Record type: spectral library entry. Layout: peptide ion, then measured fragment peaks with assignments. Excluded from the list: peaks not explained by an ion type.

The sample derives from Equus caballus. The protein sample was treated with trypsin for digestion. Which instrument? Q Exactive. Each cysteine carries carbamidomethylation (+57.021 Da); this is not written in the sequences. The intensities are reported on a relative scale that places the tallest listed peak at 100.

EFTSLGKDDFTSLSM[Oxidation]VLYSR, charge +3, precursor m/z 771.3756
<peaks>
136.076, 66 Imm-Y
158.092, 14 y1-NH3
175.119, 88 y1
245.125, 14 y2-NH3
249.124, 98 a2
259.108, 26 b2-H2O
262.152, 41 y2
277.119, 32 b2
334.143, 9 int(SM[Oxidation]V)
360.156, 28 b3-H2O
408.187, 14 y3-NH3
416.178, 12 int(GKDD)
425.214, 80 y3
447.189, 18 b4-H2O
538.299, 69 y4
560.270, 13 b5-H2O
637.367, 63 y5
720.404, 42 y6-CH4SO
784.401, 17 y6
807.437, 100 y7-CH4SO
871.436, 54 y7
920.521, 20 y8-CH4SO
975.445, 17 b9-H2O
993.454, 10 b9
1007.553, 30 y9-CH4SO
1071.544, 13 y9
1108.595, 10 y10-CH4SO
</peaks>
Confidence: confident, 99%

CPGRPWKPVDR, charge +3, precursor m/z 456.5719
<peaks>
133.043, 52 a1
157.108, 7 y1-H2O
158.092, 10 y1-NH3
159.092, 7 Imm-W
175.119, 100 y1
230.096, 5 a2
273.120, 10 y2-NH3
290.146, 10 y2
311.182, 16 int(PGR)
312.155, 5 int(PVD)
389.214, 18 y3
412.234, 7 int(PWK)
454.187, 11 b4-NH3
469.238, 7 y4-NH3
471.213, 5 b4
486.267, 89 y4
594.313, 5 int(PGRPW)
614.361, 4 y5
722.408, 11 int(PGRPWK)
726.349, 4 a6
737.316, 5 b6-NH3
754.345, 4 b6
882.439, 4 b7
897.494, 12 y7
</peaks>
Confidence: confident, 99%

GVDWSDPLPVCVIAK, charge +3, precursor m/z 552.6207
<peaks>
130.087, 22 y1-NH3
133.043, 14 Imm-C(cam)
147.113, 31 y1
157.097, 52 b2
159.092, 100 Imm-W
218.150, 33 y2
272.124, 17 b3
331.233, 20 y3
357.159, 92 int(PVC)
373.191, 23 int(CVI)
389.145, 15 int(DWS)
430.302, 12 y4
456.228, 85 int(PVCV)
569.312, 33 int(PVCVI)
590.333, 34 y5
640.347, 15 int(PVCVIA)
642.252, 11 b6-H2O
660.263, 14 b6
689.404, 18 y6
786.455, 90 y7
</peaks>
Confidence: confident, 99%